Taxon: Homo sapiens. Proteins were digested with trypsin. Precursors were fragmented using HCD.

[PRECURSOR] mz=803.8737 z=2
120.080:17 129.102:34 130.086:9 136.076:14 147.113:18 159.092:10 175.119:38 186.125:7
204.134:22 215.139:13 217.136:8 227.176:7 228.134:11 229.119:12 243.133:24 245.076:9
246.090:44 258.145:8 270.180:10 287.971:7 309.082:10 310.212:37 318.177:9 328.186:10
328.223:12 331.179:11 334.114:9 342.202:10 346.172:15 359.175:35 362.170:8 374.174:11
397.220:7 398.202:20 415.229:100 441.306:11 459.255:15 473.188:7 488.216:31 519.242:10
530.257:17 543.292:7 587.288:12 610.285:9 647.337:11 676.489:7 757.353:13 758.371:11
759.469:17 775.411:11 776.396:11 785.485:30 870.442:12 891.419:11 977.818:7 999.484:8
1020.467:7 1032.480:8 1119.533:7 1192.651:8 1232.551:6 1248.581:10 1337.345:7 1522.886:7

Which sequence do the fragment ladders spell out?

From precursor m/z 803.8737 and charge 2+, the neutral mass comes to 1605.733 Da.

y ions read from the C-terminal end; the starting point is water plus a proton (19.018):
y1 147.113: +128.095 = K
y2 204.134: +57.021 = G
y3 318.177: +114.043 = N
y4 415.229: +97.052 = P
y5 530.257: +115.028 = D
y7 776.396: +246.139 = a gap that may be F + V (this step gives no order)
y8 891.419: +115.023 = D
y9 1020.467: +129.048 = E
y10 1119.533: +99.066 = V
y11 1248.581: +129.048 = E
Remaining mass between the last y ion and MH+: 358.16 = a gap, not read here

b ions read from the N-terminal end; the starting point is a proton (1.007):
b2 246.090: +245.083 = a gap that may be M + N (this step gives no order)
b3 359.175: +113.085 = L/I
b4 488.216: +129.041 = E
b5 587.288: +99.072 = V

From these steps alone: (245.083 Da)LEVED(246.139 Da)DPNGK. L stands for leucine or isoleucine, which have the same mass.

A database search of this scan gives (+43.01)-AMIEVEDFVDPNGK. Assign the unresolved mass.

245.083 Da is (+43.01)-AM, whose residues add up to 245.083.
246.139 Da is FV, whose residues add up to 246.137.
Whole peptide: calculated 1605.734 Da, measured 1605.733.

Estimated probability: 0.99
Ions assigned: 147.113 = y1 +K, 204.134 = y2 +G, 318.177 = y3 +N, 415.229 = y4 +P, 530.257 = y5 +D, 776.396 = y7 +FV, 891.419 = y8 +D, 1020.467 = y9 +E, 1119.533 = y10 +V, 1248.581 = y11 +E, 246.090 = b2 +(+43.01)-AM, 359.175 = b3 +I, 488.216 = b4 +E, 587.288 = b5 +V, 129.102 = y1-18, 130.086 = y1-17, 186.125 = y2-18, 397.220 = y4-18, 398.202 = y4-17, 331.179 = a3, 215.139 = internal-IE-28, 229.119 = internal-EV, 243.133 = internal-IE, 245.076 = internal-ED, 342.202 = internal-IEV, 362.170 = internal-DFV, 374.174 = internal-MIE, 473.188 = internal-EVED, 120.080 = F immonium